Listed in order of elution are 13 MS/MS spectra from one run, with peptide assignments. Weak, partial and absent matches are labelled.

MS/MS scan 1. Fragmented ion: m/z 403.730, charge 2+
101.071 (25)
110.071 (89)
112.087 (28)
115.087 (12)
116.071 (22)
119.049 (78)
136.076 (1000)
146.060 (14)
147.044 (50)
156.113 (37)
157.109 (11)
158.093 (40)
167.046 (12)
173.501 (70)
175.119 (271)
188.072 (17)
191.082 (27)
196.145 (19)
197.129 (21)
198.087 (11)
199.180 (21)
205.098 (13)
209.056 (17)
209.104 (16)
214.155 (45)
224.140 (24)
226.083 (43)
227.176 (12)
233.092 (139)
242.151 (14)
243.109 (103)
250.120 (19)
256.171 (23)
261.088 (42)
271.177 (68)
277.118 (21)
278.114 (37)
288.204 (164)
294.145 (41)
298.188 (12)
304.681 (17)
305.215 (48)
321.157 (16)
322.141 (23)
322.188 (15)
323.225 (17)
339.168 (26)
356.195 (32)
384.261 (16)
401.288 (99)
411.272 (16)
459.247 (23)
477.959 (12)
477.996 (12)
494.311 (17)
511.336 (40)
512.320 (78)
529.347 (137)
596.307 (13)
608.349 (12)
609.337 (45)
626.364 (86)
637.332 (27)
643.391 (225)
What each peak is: nothing assigned
Suggested sequence: unknown

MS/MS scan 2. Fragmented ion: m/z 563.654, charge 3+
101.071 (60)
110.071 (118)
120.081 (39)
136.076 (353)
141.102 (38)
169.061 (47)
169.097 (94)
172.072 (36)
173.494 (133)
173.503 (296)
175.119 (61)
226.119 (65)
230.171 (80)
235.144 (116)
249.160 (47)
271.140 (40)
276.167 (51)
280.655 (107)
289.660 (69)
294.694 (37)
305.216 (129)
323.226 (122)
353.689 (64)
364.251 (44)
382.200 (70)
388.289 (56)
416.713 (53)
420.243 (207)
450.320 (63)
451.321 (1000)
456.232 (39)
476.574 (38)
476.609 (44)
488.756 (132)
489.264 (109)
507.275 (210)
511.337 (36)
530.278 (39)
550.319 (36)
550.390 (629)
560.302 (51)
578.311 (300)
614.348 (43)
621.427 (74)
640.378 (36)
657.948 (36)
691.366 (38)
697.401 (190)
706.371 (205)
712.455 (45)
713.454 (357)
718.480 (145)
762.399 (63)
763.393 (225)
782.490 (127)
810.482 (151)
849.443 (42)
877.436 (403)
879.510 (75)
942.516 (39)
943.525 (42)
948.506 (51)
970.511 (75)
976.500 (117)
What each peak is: nothing assigned
Suggested sequence: unidentified

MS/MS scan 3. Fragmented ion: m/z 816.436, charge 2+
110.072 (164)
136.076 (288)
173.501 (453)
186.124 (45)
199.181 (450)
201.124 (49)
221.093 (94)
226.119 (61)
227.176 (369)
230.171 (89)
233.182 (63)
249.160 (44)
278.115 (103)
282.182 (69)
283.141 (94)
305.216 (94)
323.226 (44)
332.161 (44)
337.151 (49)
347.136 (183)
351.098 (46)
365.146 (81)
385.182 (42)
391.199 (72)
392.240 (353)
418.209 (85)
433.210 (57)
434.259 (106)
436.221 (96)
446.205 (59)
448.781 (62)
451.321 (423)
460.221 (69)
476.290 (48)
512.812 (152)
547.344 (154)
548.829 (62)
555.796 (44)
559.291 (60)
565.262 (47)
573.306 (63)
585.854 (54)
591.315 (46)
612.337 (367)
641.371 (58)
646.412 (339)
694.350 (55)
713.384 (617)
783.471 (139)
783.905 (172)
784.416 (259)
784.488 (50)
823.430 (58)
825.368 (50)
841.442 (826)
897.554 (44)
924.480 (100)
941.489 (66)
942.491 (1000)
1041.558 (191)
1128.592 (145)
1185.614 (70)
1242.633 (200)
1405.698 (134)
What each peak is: nothing assigned
Suggested sequence: unidentified

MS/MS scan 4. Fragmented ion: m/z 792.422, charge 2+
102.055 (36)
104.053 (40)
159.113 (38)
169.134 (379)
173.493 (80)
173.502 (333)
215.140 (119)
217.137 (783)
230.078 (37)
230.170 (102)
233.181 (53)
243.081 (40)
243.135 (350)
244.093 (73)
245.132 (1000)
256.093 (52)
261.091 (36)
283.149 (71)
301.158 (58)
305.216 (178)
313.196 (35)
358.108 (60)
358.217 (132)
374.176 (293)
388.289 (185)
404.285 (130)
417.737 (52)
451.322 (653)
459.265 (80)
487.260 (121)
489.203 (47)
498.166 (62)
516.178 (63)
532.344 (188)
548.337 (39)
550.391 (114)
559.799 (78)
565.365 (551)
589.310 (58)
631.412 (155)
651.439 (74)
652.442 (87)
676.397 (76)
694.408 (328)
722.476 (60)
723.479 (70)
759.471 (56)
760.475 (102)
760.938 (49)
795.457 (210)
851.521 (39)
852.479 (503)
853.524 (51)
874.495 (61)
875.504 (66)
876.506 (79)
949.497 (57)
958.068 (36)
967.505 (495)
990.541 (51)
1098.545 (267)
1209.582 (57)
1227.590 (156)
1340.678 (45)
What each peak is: nothing assigned
Suggested sequence: unidentified
Some peaks fit a peptide that may have been co-isolated: [+304.2071]-VQVQDNEGC[+57.0215]SVEATVK[+304.2071], 3+, precursor 791.09. Ions: 451.322 y1, 532.344 b2, 550.391 y2, 631.412 b3, 651.439 y3, 722.476 y4, 759.471 b4, 851.521 y5, 874.495 b5

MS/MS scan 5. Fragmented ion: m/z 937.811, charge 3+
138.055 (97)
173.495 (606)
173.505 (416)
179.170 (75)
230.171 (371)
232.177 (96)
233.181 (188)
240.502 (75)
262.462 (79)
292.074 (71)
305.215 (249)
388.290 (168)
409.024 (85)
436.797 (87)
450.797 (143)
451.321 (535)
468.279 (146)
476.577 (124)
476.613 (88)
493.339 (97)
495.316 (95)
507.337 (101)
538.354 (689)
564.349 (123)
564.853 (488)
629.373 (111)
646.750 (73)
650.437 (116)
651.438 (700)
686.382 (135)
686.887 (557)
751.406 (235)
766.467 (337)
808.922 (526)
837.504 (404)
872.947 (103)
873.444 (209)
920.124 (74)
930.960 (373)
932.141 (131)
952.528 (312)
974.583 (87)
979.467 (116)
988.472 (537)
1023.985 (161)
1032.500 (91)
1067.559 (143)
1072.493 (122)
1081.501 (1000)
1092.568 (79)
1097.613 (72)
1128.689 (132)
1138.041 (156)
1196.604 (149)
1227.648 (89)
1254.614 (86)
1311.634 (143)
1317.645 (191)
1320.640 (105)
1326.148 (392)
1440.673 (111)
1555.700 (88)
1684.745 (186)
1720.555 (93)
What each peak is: 451.321 y1 +K[+304.2071], 538.354 y2 +S, 651.438 y3 +L, 808.922 b11(2+), 873.444 b12(2+) +E, 1023.985 b15(2+) +GED, 1072.493 b16-NH3(2+), 932.141 prec-NH3(3+), 305.215 intact tag
Suggested sequence: [+42.0106]-M[+15.9949]SANK[+304.2071]GWWVPPEGEDNLSK[+304.2071] (tentative, 45%)

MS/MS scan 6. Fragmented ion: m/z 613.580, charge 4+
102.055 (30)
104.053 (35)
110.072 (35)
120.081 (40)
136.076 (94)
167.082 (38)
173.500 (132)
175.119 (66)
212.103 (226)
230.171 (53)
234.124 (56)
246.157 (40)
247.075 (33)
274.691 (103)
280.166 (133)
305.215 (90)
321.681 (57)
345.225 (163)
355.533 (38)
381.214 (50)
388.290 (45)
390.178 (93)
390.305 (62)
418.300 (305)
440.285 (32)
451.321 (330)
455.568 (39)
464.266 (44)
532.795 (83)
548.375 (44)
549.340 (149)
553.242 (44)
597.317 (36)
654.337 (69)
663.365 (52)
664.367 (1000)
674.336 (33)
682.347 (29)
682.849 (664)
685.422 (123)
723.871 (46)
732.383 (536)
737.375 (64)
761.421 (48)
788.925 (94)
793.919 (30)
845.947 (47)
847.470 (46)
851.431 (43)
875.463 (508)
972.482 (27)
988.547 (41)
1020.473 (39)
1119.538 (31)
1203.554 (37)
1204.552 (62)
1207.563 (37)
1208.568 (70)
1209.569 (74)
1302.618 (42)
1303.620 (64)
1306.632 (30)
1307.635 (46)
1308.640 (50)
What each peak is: nothing assigned
Suggested sequence: no reliable match

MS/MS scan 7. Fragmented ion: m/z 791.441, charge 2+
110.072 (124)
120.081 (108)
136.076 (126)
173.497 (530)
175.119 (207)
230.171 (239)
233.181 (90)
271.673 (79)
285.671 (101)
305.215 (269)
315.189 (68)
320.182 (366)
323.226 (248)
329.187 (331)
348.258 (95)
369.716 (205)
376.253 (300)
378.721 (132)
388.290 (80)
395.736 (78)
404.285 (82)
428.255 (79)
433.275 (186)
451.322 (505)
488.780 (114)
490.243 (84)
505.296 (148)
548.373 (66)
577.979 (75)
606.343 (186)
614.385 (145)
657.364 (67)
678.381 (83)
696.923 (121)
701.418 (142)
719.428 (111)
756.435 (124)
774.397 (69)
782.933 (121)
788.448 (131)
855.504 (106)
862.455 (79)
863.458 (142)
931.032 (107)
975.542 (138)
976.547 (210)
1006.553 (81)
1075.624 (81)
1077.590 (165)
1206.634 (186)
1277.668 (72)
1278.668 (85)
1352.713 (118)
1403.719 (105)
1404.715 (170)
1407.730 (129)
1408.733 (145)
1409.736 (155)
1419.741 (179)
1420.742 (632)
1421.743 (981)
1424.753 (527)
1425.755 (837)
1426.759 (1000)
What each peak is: nothing assigned
Suggested sequence: unidentified

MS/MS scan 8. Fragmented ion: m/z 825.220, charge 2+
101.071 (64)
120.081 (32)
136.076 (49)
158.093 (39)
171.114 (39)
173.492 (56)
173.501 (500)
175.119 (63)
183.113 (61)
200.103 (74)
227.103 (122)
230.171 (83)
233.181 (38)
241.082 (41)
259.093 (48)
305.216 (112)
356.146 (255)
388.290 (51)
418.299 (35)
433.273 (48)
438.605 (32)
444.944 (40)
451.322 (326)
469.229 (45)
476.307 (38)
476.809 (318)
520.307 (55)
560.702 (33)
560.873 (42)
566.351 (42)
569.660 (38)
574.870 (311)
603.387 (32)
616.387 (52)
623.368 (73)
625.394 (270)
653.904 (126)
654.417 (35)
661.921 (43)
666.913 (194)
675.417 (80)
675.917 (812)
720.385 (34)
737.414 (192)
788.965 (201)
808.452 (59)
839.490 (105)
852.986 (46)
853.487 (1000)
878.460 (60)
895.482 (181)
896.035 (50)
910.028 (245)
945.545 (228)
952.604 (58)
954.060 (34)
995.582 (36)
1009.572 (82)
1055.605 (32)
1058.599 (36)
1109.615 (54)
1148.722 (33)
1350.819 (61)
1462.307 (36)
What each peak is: nothing assigned
Suggested sequence: unidentified

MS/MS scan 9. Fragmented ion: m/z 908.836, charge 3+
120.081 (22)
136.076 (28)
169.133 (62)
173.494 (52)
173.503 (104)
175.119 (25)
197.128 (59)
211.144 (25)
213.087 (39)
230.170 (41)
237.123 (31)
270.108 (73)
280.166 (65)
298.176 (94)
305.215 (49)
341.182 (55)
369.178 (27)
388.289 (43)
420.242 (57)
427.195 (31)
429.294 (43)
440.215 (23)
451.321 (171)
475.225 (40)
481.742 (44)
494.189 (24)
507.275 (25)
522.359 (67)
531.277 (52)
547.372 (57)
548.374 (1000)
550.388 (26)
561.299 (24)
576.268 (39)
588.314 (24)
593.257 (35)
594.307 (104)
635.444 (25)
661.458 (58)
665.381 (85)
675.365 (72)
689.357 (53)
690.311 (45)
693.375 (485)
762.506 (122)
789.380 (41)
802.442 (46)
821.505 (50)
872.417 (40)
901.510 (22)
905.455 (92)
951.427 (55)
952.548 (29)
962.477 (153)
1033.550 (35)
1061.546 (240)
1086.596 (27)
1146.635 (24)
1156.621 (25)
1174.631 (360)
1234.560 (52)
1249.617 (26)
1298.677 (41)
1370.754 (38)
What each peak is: nothing assigned
Suggested sequence: unknown

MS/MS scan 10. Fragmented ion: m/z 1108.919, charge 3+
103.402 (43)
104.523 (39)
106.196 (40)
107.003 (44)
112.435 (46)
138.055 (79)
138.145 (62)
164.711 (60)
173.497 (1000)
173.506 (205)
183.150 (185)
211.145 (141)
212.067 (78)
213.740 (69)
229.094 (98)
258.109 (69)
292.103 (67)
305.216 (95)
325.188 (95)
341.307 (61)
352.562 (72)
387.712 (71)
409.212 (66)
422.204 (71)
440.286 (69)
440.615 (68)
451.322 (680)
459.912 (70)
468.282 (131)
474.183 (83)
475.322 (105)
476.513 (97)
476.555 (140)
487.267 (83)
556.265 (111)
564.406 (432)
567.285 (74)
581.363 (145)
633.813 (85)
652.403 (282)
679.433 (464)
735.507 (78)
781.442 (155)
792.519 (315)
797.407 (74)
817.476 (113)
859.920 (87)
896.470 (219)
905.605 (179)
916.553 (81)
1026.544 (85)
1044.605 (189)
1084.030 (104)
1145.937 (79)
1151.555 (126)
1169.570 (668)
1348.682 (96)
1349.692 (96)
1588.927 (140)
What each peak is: nothing assigned
Suggested sequence: unknown

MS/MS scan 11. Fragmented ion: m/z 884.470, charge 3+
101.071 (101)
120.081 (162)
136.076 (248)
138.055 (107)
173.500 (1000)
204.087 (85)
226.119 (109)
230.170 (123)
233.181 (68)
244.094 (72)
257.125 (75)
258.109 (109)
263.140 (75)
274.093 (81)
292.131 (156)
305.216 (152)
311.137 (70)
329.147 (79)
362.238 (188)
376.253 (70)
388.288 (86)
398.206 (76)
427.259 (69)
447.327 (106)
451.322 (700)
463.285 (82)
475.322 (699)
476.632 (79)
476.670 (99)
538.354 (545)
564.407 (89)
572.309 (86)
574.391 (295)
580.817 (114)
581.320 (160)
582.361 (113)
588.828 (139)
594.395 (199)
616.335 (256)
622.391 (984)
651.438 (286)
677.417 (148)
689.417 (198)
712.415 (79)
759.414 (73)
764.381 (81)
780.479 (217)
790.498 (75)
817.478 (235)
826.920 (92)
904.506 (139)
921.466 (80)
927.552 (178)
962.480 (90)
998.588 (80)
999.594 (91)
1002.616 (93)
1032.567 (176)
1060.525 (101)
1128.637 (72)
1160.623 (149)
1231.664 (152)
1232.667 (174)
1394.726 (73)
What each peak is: nothing assigned
Suggested sequence: unassigned

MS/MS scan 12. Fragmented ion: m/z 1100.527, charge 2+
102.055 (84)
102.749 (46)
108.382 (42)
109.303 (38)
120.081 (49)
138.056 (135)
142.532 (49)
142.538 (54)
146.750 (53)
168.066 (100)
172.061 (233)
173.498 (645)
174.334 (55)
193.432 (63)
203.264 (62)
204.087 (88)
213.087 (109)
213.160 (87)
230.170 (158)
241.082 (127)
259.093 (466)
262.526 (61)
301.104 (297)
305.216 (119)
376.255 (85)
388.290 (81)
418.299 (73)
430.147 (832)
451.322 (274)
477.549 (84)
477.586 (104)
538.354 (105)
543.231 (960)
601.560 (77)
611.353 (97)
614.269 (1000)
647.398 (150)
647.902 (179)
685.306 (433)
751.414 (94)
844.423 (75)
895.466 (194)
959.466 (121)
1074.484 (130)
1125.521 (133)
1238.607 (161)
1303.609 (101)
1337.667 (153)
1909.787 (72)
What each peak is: nothing assigned
Suggested sequence: no reliable match

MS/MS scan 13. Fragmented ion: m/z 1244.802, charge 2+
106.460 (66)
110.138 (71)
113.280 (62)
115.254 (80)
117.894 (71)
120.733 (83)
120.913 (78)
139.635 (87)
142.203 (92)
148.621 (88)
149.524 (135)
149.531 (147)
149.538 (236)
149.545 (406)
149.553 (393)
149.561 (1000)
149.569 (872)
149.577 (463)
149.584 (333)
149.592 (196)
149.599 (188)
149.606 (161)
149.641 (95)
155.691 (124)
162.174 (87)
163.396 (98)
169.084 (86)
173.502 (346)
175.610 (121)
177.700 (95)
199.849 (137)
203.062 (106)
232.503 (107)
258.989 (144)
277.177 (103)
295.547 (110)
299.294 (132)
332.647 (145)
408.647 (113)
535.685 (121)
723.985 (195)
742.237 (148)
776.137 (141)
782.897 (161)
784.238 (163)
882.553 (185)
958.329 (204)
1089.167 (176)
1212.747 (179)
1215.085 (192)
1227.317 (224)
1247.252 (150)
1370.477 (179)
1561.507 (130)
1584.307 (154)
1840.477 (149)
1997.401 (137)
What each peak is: nothing assigned
Suggested sequence: unassigned

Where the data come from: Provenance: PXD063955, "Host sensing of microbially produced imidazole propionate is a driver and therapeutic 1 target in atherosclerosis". This one is from Mus musculus. Proteins were proteolysed with trypsin. Acquired on Orbitrap Fusion with HCD.